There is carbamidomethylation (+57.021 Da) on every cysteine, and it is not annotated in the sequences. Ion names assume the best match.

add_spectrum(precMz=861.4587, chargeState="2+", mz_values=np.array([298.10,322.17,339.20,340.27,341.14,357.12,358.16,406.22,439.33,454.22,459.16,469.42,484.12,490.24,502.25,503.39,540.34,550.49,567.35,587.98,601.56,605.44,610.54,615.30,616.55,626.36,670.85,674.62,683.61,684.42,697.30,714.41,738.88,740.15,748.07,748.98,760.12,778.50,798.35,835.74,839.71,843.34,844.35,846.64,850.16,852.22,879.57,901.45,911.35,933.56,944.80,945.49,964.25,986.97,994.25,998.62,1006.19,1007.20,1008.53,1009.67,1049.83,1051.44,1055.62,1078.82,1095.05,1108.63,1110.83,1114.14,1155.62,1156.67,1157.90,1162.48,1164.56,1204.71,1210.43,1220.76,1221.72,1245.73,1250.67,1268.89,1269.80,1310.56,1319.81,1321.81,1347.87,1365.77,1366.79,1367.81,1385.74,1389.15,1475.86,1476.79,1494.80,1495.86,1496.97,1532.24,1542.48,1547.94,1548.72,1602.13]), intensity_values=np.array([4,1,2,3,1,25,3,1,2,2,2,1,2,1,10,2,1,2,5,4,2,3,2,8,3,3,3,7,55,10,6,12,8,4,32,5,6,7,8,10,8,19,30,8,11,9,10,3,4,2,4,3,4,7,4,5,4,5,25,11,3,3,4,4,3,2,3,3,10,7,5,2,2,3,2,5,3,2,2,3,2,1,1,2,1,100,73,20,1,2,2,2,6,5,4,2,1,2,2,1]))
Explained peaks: 502.25 [y4] | 615.30 [y5 +L] | 778.50 [y6 +Y] | 879.57 [y7 +T] | 1008.53 [y8 +E] | 1155.62 [y9 +F] | 1365.77 [y11 +PL] | 683.61 [y11^2+] | 1494.80 [y12 +E] | 748.07 [y12^2+] | 357.12 [b3 +NLE] | 454.22 [b4 +P] | 567.35 [b5 +L] | 714.41 [b6 +F] | 843.34 [b7 +E] | 1220.76 [b10 +TYL] | 1547.94 [b13 +S[+27.9949]VL] | 1250.67 [y10-H2O] | 738.88 [y12-H2O^2+] | 339.20 [b3-H2O] | 340.27 [b3-NH3] | 697.30 [b6-NH3] | 852.22 [p-H2O^2+] | 358.16 [b3 iso1] | 503.39 [y4 iso1] | 1009.67 [y8 iso1] | 1156.67 [y9 iso1] | 1221.72 [b10 iso1] | 1366.79 [y11 iso1] | 1495.86 [y12 iso1]
Sequence: NLEPLFETYLS[+27.9949]VLR
Estimated confidence: probable, 85%
Alternatives: something else - unlikely, 15%
PTMs: formylation on S11 | Chemical formula: C80H124N18O24 | Calculated mass: 1720.9036 Da | Precursor error: -0.4 ppm | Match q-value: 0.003 | Precursor neutral mass: 1720.903 Da | Residues the ladder does not order: N1-L2, S11-L13

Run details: Protease: trypsin. Spectrometer: LTQ Orbitrap Velos. Low-resolution MS/MS; allow 0.5 m/z on fragment masses.